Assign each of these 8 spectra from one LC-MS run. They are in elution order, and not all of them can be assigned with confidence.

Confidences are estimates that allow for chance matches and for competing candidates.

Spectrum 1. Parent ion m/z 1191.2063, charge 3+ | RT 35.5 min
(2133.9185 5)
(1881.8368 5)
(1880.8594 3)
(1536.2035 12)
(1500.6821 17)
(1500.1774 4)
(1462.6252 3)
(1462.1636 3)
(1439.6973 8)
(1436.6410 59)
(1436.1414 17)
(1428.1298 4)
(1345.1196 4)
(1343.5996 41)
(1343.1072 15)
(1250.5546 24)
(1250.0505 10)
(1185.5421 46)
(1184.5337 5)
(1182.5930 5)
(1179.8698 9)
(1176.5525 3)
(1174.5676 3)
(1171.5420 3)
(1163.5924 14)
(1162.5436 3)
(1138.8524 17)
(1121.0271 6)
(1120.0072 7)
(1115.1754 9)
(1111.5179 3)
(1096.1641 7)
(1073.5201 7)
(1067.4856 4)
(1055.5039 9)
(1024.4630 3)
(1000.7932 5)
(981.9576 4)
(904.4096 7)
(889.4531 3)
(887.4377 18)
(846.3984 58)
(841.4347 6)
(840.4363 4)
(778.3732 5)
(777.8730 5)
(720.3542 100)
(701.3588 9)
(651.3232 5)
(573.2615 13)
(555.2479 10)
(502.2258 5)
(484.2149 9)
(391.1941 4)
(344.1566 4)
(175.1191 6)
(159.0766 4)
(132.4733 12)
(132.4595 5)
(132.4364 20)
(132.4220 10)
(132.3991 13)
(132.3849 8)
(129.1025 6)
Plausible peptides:
  SAAGSQAKWWMEEFGVDHDPSRVYGENNTFR - 99%
Precursor error: -1.1 ppm; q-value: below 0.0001
Assignments: 159.0766: b(2); 175.1191: y(1); 344.1566: internal AGSQ; 484.2149: b(6)-H2O; 502.2258: b(6); 555.2479: b(7)-H2O; 573.2615: b(7); 651.3232: y(5); 701.3588: b(8); 720.3542: y(12)++; 777.8730: y(13)++; 778.3732: y(13)++ iso1; 846.3984: y(14)++; 887.4377: b(9); 981.9576: y(17)++; 1055.5039: y(18)++; 1073.5201: b(10); 1111.5179: y(19)-NH3++; 1120.0072: y(19)++; 1184.5337: y(20)++; 1185.5421: precursor-NH3+++; 1250.0505: y(21)++; 1250.5546: y(21)++ iso1; 1343.1072: y(22)++; 1343.5996: y(22)++ iso1; 1436.1414: y(23)++; 1439.6973: y(12); 1462.6252: b(13); 1500.1774: y(24)++; 1880.8594: b(17)

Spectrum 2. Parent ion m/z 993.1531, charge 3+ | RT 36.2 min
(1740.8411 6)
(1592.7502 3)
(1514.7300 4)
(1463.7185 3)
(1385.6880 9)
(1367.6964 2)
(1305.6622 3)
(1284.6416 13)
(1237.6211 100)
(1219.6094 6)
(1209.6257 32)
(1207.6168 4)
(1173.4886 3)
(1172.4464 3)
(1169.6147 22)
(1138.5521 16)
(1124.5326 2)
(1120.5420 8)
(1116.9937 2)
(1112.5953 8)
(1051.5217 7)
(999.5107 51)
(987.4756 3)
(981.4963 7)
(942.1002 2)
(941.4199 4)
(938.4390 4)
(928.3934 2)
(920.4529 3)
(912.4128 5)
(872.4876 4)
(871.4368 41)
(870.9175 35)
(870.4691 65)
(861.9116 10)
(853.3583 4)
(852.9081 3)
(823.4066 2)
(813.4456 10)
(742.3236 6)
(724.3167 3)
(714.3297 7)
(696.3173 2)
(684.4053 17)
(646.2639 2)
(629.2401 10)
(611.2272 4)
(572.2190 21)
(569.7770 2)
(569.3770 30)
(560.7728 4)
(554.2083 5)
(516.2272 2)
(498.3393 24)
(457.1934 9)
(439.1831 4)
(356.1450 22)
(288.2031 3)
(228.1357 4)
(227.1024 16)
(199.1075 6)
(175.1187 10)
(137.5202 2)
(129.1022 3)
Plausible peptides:
  LNEFYRDLSVPEETDGLEGEDAPIIR - 99%
Precursor error: +0.7 ppm; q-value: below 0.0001
Assignments: 175.1187: y(1); 199.1075: internal PE-CO; 227.1024: internal PE; 228.1357: b(2); 288.2031: y(2); 356.1450: internal PEE; 457.1934: internal PEET; 498.3393: y(4); 560.7728: b(9)-H2O++; 569.3770: y(5); 569.7770: b(9)++; 572.2190: internal PEETD; 629.2401: internal PEETDG; 684.4053: y(6); 813.4456: y(7); 823.4066: b(6); 861.9116: y(16)-H2O++; 870.4691: y(8); 870.9175: y(16)++; 920.4529: y(17)++; 938.4390: b(7); 981.4963: y(9)-H2O; 987.4756: precursor-NH3+++; 999.5107: y(9); 1051.5217: b(8); 1112.5953: y(10); 1120.5420: b(9)-H2O; 1138.5521: b(9); 1169.6147: y(11); 1209.6257: a(10); 1219.6094: b(10)-H2O; 1237.6211: b(10); 1284.6416: y(12); 1385.6880: y(13); 1463.7185: b(12); 1514.7300: y(14); 1592.7502: b(13); 1740.8411: y(16)

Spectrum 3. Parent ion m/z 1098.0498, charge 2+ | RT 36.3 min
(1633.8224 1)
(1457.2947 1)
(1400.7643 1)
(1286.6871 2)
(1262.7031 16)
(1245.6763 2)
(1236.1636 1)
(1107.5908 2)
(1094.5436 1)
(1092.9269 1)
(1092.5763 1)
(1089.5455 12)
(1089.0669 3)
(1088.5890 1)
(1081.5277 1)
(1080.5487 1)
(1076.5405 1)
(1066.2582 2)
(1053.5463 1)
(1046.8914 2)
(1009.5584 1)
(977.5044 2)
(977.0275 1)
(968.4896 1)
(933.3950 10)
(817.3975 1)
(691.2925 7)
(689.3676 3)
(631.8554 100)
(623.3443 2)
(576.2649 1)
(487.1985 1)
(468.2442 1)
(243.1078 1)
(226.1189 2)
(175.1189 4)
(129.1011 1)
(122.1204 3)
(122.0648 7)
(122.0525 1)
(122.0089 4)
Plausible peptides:
  NGAPSYLDDPRYCTAIGLIR - 90%
Precursor error: +0.4 ppm; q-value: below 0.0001
Assignments: 175.1189: y(1); 226.1189: internal GAP; 243.1078: b(3); 576.2649: internal PSYLD; 623.3443: y(11)-NH3++; 631.8554: y(11)++; 689.3676: y(12)++; 691.2925: internal PSYLDD; 933.3950: b(9); 968.4896: y(17)-NH3++; 1009.5584: y(9); 1089.5455: precursor-NH3++; 1245.6763: y(11)-NH3; 1262.7031: y(11)

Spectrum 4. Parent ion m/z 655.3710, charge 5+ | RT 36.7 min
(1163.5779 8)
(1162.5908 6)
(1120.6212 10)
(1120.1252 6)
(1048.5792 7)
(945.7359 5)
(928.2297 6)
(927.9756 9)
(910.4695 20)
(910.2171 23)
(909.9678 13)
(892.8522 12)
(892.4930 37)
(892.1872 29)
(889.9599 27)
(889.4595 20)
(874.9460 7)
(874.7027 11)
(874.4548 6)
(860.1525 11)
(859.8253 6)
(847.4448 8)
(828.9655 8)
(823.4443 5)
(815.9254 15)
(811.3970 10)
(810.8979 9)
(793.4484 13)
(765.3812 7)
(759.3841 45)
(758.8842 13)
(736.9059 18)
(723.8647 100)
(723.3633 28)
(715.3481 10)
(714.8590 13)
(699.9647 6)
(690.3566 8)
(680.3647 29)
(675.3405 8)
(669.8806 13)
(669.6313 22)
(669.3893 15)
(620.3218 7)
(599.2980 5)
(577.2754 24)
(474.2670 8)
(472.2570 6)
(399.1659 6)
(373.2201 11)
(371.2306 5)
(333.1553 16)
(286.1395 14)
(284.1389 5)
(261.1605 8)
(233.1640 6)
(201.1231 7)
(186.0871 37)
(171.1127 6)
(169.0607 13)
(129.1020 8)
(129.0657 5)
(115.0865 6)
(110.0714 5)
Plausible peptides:
  LGDIEAPPIKPGTVDLALLSQALHHAQKPSR - 90%
Precursor error: +4.4 ppm; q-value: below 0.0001
Assignments: 110.0714: imm H; 171.1127: b(2); 286.1395: b(3); 599.2980: b(6); 680.3647: y(12)++; 736.9059: y(13)++; 793.4484: y(14)++; 823.4443: y(7); 828.9655: y(15)++; 859.8253: y(24)+++; 860.1525: y(24)+++ iso1; 892.4930: b(18)-NH3++; 1120.1252: y(21)++; 1120.6212: y(21)++ iso1
Probable second peptide in the scan: GQFLAPWDTVNIGEKMR, 3+, precursor 654.67. Ions: 186.0871: b(2); 333.1553: b(3); 620.3218: y(5); 847.4448: y(7); 1162.5908: y(10)

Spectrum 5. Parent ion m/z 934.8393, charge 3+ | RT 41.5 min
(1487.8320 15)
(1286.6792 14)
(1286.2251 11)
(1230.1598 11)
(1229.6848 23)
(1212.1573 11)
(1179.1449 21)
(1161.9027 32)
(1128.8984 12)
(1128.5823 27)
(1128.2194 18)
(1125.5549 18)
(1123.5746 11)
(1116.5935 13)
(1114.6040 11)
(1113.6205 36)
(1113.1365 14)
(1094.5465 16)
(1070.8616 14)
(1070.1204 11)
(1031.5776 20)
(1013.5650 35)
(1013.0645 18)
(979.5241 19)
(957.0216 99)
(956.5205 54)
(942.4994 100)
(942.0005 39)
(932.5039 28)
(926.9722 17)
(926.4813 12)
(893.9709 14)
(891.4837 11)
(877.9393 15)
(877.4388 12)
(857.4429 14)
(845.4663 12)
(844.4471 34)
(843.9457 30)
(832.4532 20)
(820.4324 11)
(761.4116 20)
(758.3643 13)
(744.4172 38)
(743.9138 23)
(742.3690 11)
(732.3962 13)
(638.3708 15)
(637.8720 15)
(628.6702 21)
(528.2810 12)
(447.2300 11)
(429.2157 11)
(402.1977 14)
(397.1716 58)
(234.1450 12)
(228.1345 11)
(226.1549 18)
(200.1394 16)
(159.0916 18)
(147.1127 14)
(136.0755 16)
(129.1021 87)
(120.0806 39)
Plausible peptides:
  MTLTMSLLPKPGEEPRPPVTVFFSK - 90%
Precursor error: +3.6 ppm; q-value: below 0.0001
Assignments: 120.0806: imm F; 129.1021: y(1)-H2O; 147.1127: y(1); 234.1450: y(2); 429.2157: b(4)-H2O; 447.2300: b(4); 528.2810: y(4); 637.8720: y(11)++; 638.3708: y(11)++ iso1; 843.9457: y(15)++; 844.4471: y(15)++ iso1; 956.5205: y(17)++; 957.0216: y(17)++ iso1; 979.5241: b(18)-H2O++; 1013.0645: y(18)++; 1013.5650: y(18)++ iso1
Probable second peptide in the scan: SGKEQDIVLNMFKFDVPPSDPGTSLVSLSDRNLK, 4+, precursor 934.23. Ions: 402.1977: b(4); 732.3962: y(6); 758.3643: b(7); 857.4429: b(8)

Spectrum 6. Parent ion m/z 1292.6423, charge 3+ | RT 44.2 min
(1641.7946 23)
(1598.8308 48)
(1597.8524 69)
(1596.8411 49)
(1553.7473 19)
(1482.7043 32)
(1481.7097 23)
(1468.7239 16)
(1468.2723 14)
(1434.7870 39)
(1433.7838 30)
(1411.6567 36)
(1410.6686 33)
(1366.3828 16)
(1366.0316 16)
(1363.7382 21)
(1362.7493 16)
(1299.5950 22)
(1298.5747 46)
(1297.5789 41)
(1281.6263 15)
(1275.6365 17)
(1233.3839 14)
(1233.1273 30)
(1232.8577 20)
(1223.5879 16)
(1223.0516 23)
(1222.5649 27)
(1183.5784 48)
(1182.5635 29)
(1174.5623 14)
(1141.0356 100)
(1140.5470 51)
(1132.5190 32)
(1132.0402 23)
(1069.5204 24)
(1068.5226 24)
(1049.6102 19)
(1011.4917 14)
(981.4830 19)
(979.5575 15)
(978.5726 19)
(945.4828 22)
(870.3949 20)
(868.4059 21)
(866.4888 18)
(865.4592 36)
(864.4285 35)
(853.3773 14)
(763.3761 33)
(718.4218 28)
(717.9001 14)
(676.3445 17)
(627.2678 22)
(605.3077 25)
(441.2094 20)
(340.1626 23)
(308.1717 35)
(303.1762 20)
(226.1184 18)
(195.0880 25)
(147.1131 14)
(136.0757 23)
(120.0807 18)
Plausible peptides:
  GHIPSLLFLANQAAYPQNTGETAALDNGFTSACQQVK - 99%
Precursor error: +2.6 ppm; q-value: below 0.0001
Assignments: 120.0807: imm F; 136.0757: imm Y; 147.1131: y(1); 195.0880: b(2); 303.1762: b(6)++; 308.1717: b(3); 340.1626: internal PQN; 441.2094: internal PQNT; 605.3077: y(5); 676.3445: y(6); 718.4218: b(7); 763.3761: y(7); 864.4285: y(8); 978.5726: b(9); 1011.4917: y(9); 1049.6102: b(10); 1068.5226: y(10); 1069.5204: y(10) iso1; 1132.0402: y(22)-NH3++; 1140.5470: y(22)++; 1182.5635: y(11); 1297.5789: y(12); 1298.5747: y(12) iso1; 1362.7493: b(13); 1410.6686: y(13); 1433.7838: b(14); 1434.7870: b(14) iso1; 1481.7097: y(14); 1482.7043: y(14) iso1; 1596.8411: b(15); 1597.8524: b(15) iso1

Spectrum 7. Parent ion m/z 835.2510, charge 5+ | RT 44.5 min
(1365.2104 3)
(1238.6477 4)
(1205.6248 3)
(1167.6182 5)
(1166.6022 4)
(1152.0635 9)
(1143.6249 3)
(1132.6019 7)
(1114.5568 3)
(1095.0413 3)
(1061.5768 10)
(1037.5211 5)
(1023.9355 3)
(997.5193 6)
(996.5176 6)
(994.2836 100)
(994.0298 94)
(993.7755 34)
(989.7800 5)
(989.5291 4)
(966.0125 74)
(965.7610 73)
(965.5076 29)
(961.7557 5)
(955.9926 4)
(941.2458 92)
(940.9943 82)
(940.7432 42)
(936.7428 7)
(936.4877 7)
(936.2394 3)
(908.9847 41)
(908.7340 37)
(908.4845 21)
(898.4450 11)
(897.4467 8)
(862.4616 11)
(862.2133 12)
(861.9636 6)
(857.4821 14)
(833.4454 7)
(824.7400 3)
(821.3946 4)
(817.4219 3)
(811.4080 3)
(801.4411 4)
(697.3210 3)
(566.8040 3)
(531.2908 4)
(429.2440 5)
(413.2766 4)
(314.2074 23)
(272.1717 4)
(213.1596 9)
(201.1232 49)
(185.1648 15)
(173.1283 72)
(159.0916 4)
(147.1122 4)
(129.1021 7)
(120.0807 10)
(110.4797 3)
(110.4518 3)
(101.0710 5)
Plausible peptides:
  TVLVEWDETSPRPYSRLNLIQGTLGTLAGFPTRVAGEK - 60%
Assignments: 101.0710: imm Q; 120.0807: imm F; 129.1021: y(1)-H2O; 147.1122: y(1); 159.0916: imm W; 173.1283: a(2); 201.1232: b(2); 314.2074: b(3); 413.2766: b(4); 429.2440: y(8)++; 531.2908: y(10)++; 566.8040: y(11)++; 833.4454: b(21)+++; 857.4821: y(8); 1061.5768: y(10); 1132.6019: y(11)

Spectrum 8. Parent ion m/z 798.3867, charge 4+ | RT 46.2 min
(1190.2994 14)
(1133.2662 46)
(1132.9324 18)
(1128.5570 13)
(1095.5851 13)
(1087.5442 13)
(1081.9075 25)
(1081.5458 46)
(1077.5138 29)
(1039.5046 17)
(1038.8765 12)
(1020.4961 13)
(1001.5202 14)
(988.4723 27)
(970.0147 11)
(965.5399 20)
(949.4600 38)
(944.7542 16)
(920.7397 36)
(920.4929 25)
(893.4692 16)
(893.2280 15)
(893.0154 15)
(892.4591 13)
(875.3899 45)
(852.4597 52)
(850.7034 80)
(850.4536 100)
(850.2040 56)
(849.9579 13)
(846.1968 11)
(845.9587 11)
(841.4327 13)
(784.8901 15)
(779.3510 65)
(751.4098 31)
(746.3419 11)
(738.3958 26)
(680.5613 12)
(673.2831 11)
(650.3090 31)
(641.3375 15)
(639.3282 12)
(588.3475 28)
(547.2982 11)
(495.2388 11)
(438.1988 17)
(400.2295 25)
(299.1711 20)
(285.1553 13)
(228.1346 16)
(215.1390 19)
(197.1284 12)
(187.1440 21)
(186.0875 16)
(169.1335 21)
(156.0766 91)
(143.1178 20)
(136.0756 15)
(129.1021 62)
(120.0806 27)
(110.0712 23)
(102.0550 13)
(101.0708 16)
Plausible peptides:
  TLNPRDPESAPVYQLETAMGAGIECFPGAR - 90%
Precursor error: -1.4 ppm; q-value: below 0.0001
Assignments: 101.0708: imm Q; 102.0550: imm E; 120.0806: imm F; 136.0756: imm Y; 186.0875: internal GAG; 187.1440: a(2); 197.1284: b(2)-H2O; 215.1390: b(2); 299.1711: internal GAGI; 400.2295: y(4); 547.2982: y(5); 639.3282: b(12)++; 650.3090: y(6); 746.3419: y(15)-H2O++; 779.3510: y(7); 784.8901: b(14)++; 841.4327: b(15)++; 949.4600: y(9); 1020.4961: y(10); 1077.5138: y(11)

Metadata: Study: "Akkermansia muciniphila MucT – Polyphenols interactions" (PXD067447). This one is from Akkermansia muciniphila ATCC BAA-835. Conditions of this sample: strain: MucT (ATCC BAA-835); material: cells; medium: basal medium; treatment: vehicle control; time: 21 h. Proteolysis: trypsin. Spectra were recorded on Orbitrap Exploris 480 using HCD fragmentation.